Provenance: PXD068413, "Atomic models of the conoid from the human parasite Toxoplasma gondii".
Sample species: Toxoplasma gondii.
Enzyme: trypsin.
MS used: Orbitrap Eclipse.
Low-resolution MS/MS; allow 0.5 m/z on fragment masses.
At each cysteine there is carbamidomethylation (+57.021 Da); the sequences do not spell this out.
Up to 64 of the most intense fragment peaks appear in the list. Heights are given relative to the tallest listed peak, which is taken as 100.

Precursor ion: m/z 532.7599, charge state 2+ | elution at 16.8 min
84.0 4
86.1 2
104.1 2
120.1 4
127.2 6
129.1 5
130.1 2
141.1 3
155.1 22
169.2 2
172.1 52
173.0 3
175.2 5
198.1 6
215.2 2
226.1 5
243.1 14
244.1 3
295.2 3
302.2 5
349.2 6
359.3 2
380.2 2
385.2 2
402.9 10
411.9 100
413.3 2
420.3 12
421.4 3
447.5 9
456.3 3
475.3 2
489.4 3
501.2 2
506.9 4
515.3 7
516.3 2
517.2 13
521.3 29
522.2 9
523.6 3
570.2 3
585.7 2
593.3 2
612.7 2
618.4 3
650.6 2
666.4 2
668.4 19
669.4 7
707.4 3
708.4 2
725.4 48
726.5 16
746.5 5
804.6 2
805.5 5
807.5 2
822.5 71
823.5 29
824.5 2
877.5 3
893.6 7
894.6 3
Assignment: GNAPGFTASSR (confident)
Theoretical neutral mass: 1063.5047 Da
Backbone bonds with an ion: 8 of 10
Source protein: FUSE-binding protein 2 / KH-type splicing regulatory protein (FUBP2, A0A125YI48)
Species: Toxoplasma gondii
Neutral mass: 1063.505 Da
Marked peaks: 120.1 is imm(F) | 155.1 is b2-17 | 172.1 is b2 | 175.2 is y1 | 215.2 is a3 | 226.1 is b3-17 | 243.1 is b3 | 349.2 is y3 | 380.2 is b5-17 | 402.9 is y8-18(2+) | 411.9 is y8(2+) | 420.3 is y4 | 421.4 is y4+i | 447.5 is y9(2+) | 521.3 is y5 | 522.2 is y5+i | 668.4 is y6 | 669.4 is y6+i | 707.4 is y7-18 | 725.4 is y7 | 726.5 is y7+i | 805.5 is y8-17 | 822.5 is y8 | 823.5 is y8+i | 893.6 is y9 | 894.6 is y9+i